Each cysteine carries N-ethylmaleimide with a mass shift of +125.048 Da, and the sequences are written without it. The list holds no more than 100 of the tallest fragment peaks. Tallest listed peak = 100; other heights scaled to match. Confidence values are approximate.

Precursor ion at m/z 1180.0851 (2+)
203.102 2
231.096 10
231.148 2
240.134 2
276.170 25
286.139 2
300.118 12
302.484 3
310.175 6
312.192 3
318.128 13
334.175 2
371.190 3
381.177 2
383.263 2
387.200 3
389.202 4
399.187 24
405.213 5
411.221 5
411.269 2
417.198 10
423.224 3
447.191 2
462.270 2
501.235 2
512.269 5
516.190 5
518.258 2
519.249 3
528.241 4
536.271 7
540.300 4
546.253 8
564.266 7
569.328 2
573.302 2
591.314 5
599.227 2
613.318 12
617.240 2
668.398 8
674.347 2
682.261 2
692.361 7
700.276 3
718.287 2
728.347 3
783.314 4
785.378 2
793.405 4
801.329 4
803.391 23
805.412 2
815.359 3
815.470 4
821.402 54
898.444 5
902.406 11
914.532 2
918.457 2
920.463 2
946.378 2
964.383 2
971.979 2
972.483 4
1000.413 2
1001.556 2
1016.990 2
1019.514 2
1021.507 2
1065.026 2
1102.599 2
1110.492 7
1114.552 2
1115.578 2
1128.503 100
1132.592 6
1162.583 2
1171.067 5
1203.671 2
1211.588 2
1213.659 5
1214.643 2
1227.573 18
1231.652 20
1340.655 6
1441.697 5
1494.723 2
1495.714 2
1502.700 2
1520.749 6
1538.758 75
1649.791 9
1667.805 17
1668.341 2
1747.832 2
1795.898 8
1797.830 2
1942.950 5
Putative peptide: TESVFKEPTLVPESSDTTTYK (prob. 99%)
Mods: none; Elemental formula: C104H163N23O39; Calculated mass: 2358.1479 Da; Matched intensity: 84%; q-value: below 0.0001; Neutral mass: 2358.156 Da; Stretches of unproven order: T1-E2, P12-E13, Y20-K21
Fragment assignments: 203.102: a2, 231.096: b2, 276.170: int FK, 300.118: b3-H2O, 310.175: y2, 312.192: int PTL, 318.128: b3, 334.175: int SVF, 387.200: int FKE-H2O, 389.202: a4, 399.187: b4-H2O, 405.213: int FKE, 411.221: y3, 417.198: b4, 462.270: int SVFK, 512.269: y4, 516.190: int PESSD, 536.271: a5, 546.253: b5-H2O, 564.266: b5, 613.318: y5, 617.240: int PESSDT, 674.347: b6-H2O, 692.361: b6, 728.347: y6, 793.405: a7, 803.391: b7-H2O, 821.402: b7, 898.444: y16 2+, 902.406: y8, 918.457: b8, 971.979: y17 2+, 972.483: y17 2+ iso1, 1016.990: b19-NH3 2+, 1019.514: b9, 1021.507: y18 2+, 1065.026: y19 2+, 1110.492: y10-H2O, 1115.578: b10-NH3, 1128.503: y10, 1132.592: b10, 1171.067: parent-H2O 2+, 1213.659: b11-H2O, 1214.643: b11-NH3, 1227.573: y11, 1231.652: b11, 1340.655: y12, 1441.697: y13, 1520.749: y14-H2O, 1538.758: y14, 1649.791: y15-H2O, 1667.805: y15, 1795.898: y16, 1942.950: y17

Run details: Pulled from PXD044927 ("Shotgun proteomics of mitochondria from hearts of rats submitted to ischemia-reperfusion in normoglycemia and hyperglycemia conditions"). The sample was sourced from Rattus norvegicus. Recorded for this sample: material: cardiac mitochondria; treatment: ex vivo ischemia-reperfusion; medium: hyperglycemic Krebs-Henseleit buffer. Protease: trypsin. The experiment used Q Exactive HF as its mass spectrometer.